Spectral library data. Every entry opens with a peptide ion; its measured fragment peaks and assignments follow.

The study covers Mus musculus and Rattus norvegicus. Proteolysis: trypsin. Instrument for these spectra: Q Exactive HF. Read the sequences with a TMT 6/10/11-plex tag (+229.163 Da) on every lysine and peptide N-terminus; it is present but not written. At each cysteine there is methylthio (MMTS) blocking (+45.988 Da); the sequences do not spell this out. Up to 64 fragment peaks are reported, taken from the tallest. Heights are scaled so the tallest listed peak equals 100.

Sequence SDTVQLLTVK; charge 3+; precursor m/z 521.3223
120.080; 3
149.044; 7
151.041; 2
167.054; 32
168.054; 2
169.051; 9
173.128; 8
173.148; 2
175.118; 2
186.152; 2
188.159; 2
197.127; 5 <internal LT-18>
199.179; 2
214.153; 4
215.138; 4 <internal LT>
223.062; 6
224.138; 2
225.041; 9
230.169; 32 <intact tag>
239.093; 4
248.179; 4
281.049; 4
283.029; 7
283.046; 5
285.026; 7
299.060; 60
301.057; 62
307.669; 2
316.674; 6
317.200; 9 <b1>
344.974; 9
346.971; 19
359.026; 2
361.024; 7
376.273; 75 <y1>
380.703; 6
417.032; 9
431.222; 2
432.227; 71 <b2>
437.246; 2
475.341; 49 <y2>
489.248; 10
489.284; 2
505.279; 15 <a3>
515.263; 15 <b3-18>
533.274; 86 <b3>
544.311; 5
576.389; 76 <y3>
586.371; 6
588.315; 5
604.347; 14 <a4>
614.331; 5 <b4-18>
631.346; 2
632.342; 60 <b4>
649.367; 6
671.462; 7 <y4-18>
689.474; 21 <y4>
732.406; 9 <a5>
759.400; 2
760.400; 100 <b5>
802.555; 7 <y5>
845.487; 2 <a6>
856.462; 2 <b6-17>
873.484; 29 <b6>
How sure: 0.99

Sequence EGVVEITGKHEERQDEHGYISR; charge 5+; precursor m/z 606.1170
110.071; 62 <imm. H>
136.075; 11 <imm. Y>
158.091; 7 <y1-17>
175.118; 17 <y1>
193.096; 7
215.138; 9 <internal IT>
221.102; 6
230.169; 56 <intact tag>
249.096; 9 <internal HE-18>
262.149; 9 <y2>
267.107; 11 <internal HE>
331.216; 11 <a1>
359.210; 34 <b1>
366.691; 9 <y6^2>
375.233; 12 <y3>
376.273; 23
388.237; 10 <a2>
416.231; 76 <b2>
422.206; 11 <y7-18^2>
429.264; 7
431.212; 11 <y7^2>
473.289; 10
487.305; 50 <a3>
504.332; 9
515.300; 100 <b3>
538.296; 11 <y4>
543.772; 6
571.794; 13
572.044; 14
586.371; 7 <a4>
591.363; 11
595.316; 46 <y5>
601.817; 9
602.069; 14
602.316; 10
602.514; 13 <prec-18^5>
602.714; 19 <prec-17^5>
602.913; 14 <prec-17^5 13C>
604.306; 9
608.817; 11
614.367; 40 <b4>
623.071; 8
623.322; 10
629.074; 8
655.834; 7
656.390; 13
690.676; 13 <y15^3>
691.012; 19 <y15^3 13C>
695.829; 7
715.414; 7 <a5>
718.615; 7
718.687; 7
722.720; 42 <b15^3>
724.360; 41 <y16^3>
732.377; 8 <y6>
743.409; 48 <b5>
762.056; 23 <y17^3>
762.390; 43 <y17^3 13C>
765.734; 18 <b16^3>
799.401; 10
805.069; 23 <y18^3>
819.463; 8 <b11^2>
838.092; 6 <y19^3>
861.414; 9 <y7>
How sure: 0.99